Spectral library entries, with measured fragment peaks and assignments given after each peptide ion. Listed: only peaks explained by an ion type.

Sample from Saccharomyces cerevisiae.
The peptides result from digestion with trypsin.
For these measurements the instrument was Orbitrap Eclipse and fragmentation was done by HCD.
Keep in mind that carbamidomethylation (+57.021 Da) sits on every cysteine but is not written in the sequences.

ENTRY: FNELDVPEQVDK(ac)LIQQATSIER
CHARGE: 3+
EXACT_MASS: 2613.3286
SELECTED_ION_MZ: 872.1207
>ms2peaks
175.12:31% "y1"
242.15:13% "int. IQ"
262.12:28% "b2"
286.14:13% "int. DK(ac)"
355.16:40% "int. PEQ"
391.16:33% "b3"
417.25:15% "y3"
454.23:25% "int. VPEQ"
504.28:25% "y4"
569.26:18% "int. PEQVD"
605.33:32% "y5"
619.27:20% "b5"
676.36:50% "y6"
701.32:17% "b6-NH3"
718.34:20% "b6"
739.36:20% "int. PEQVDK(ac)"
804.42:63% "y7"
915.46:15% "y8-NH3"
932.48:100% "y8"
1045.56:70% "y9"
1158.65:32% "y10"
1328.75:15% "y11"
1443.78:29% "y12"
Est. probability: 0.99

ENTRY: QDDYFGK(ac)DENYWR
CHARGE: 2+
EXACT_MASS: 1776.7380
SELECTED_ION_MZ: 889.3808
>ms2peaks
175.12:19% "y1"
226.08:6% "b2-H2O"
227.07:9% "b2-NH3"
244.09:10% "b2"
341.11:20% "b3-H2O"
342.09:18% "b3-NH3"
359.12:29% "b3"
361.20:12% "y2"
494.19:9% "a4"
504.17:5% "b4-H2O"
505.16:8% "b4-NH3"
522.18:7% "b4"
524.26:9% "y3"
638.31:15% "y4"
651.24:5% "b5-H2O"
767.35:26% "y5"
880.37:16% "prec-H2O++"
880.87:22% "prec-NH3++"
882.38:37% "y6"
1052.48:18% "y7"
1092.48:7% "y8-NH3"
1109.50:100% "y8"
1256.57:57% "y9"
1419.64:16% "y10"
1534.66:14% "y11"
Est. probability: 0.99

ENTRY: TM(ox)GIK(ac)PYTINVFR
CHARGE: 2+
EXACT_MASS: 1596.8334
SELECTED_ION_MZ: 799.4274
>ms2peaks
136.08:4% "imm(Y)"
175.12:14% "y1"
185.09:5% "b2-CH4SO"
249.09:16% "b2"
306.11:21% "b3"
318.15:5% "int. M(ox)GI"
341.22:7% "int. GIK(ac)"
391.20:28% "a4"
419.20:9% "b4"
535.30:7% "y4"
589.30:7% "b5"
590.33:4% "y9++"
749.43:7% "y6"
912.49:5% "y7"
1009.55:100% "y8"
1179.65:35% "y9"
1349.76:26% "y11"
Est. probability: 0.99